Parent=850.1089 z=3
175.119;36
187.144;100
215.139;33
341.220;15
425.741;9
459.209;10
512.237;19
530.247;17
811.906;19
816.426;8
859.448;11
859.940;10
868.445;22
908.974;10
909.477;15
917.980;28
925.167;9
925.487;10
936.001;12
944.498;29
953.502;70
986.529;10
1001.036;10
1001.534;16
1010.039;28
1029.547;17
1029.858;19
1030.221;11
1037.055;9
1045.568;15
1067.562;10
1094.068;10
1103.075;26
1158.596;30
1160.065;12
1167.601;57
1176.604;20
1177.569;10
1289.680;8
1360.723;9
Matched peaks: 187.144 a2 | 953.502 y17 2+ | 1167.601 y21 2+ | 175.119 y1 | 215.139 b2 | 1158.596 y21-H2O 2+ | 944.498 y17-H2O 2+ | 917.980 y16 2+ | 1010.039 y18 2+ | 1103.075 y20 2+ | 868.445 y15 2+ | 512.237 b5-H2O | 811.906 y14 2+ | 530.247 b5 | 1001.534 y18-NH3 2+ | 1045.568 y19 2+ | 909.477 y16-NH3 2+ | 859.448 y15-H2O 2+ | 1094.068 y20-H2O 2+ | 1001.036 y18-H2O 2+ | 459.209 b4 | 859.940 y15-NH3 2+ | 908.974 y16-H2O 2+ | 1037.055 y19-NH3 2+ | 425.741 y6 2+ | 816.426 y22 3+
Proposed sequence: TIEDAIAVLSVAEEAADRHPERR (prob. 90%)
Chemical formula: C107H178N34O38; Theoretical neutral mass: 2547.3041 Da; Error: +0.3 ppm; Bonds covered: 11 of 22; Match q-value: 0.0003; Measured neutral mass: 2547.305 Da; Stretches of unproven order: S10-D17, R18-R22

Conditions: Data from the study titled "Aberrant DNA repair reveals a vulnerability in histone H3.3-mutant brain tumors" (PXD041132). This sample is of Homo sapiens origin. Recorded for this sample: strain: U2OS; material: cells (histone gel bands from total extract). The protease used was trypsin. The measurements used Q Exactive HF as the mass spectrometer and HCD for fragmentation.